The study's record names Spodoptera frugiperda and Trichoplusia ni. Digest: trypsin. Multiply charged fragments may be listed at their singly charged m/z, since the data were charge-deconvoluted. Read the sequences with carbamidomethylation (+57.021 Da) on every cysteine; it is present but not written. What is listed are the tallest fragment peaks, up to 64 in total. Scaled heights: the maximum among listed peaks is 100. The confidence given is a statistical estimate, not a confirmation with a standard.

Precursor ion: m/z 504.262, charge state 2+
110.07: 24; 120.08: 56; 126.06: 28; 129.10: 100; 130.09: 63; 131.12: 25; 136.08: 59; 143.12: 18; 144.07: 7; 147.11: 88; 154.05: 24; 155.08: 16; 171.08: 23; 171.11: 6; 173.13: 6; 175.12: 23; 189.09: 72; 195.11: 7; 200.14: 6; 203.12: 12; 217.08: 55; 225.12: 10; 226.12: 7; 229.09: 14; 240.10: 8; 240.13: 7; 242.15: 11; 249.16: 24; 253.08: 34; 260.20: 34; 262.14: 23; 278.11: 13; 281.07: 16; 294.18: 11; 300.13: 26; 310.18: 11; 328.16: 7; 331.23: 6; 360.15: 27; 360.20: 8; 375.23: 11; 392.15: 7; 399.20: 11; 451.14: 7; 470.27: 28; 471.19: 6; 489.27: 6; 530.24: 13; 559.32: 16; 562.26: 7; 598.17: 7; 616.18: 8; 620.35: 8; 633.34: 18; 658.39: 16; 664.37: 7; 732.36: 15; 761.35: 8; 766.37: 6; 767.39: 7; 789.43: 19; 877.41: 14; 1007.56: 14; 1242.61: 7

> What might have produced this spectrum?
1. IQNYNLDK (high, 98%)

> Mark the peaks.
[(129.10, "y1-18"), (147.11, "y1"), (130.09, "y1-17"), (136.08, "imm. Y"), (262.14, "y2"), (877.41, "y7-17"), (242.15, "b2"), (375.23, "y3"), (225.12, "b2-17"), (392.15, "int. NYN"), (766.37, "y6"), (489.27, "y4")]

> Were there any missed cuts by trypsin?
There are none.

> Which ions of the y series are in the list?
y1, y2, y3, y4 and y6.

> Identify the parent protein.
Golgin subfamily A member 2-like (LOC118273377, A0A2H1W370, Spodoptera frugiperda), residues 333 to 340.